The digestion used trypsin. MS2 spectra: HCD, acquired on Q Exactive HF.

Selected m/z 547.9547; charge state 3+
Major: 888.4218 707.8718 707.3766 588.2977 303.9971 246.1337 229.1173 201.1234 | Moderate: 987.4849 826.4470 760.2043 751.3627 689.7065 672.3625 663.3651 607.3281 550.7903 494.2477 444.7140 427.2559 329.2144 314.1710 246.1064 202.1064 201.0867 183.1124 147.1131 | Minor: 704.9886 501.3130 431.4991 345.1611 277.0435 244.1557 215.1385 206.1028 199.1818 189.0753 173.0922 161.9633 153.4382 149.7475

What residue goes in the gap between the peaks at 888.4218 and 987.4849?
The residue matching the gap of 99.0631 is valine (V), residue mass 99.0684.

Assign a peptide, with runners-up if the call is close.
DLAEILVHYPESQK
Confidence: near certain, 99%
Alternatives: none

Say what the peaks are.
147.1131 -> y1+; 173.0922 -> y3-NH3++; 201.0867 -> internal AE; 201.1234 -> a2+; 229.1173 -> b2+; 314.1710 -> internal LAE; 427.2559 -> internal LAEI; 444.7140 -> y7++; 494.2477 -> y8++; 550.7903 -> y9++; 588.2977 -> y5+; 607.3281 -> y10++; 707.3766 -> y12++; 707.8718 -> y12++ isotope; 751.3627 -> y6+; 888.4218 -> y7+; 987.4849 -> y8+

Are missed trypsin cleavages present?
No missed sites.

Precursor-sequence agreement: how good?
By calculation the m/z is 547.9543, which means an error of +0.8 ppm.

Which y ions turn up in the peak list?
y1, y5, y6, y7, y8, y9, y10 and y12.

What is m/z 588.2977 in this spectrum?
At m/z 588.2977 the ion is y5+, which denotes the last 5 residues (PESQK), charge 1+.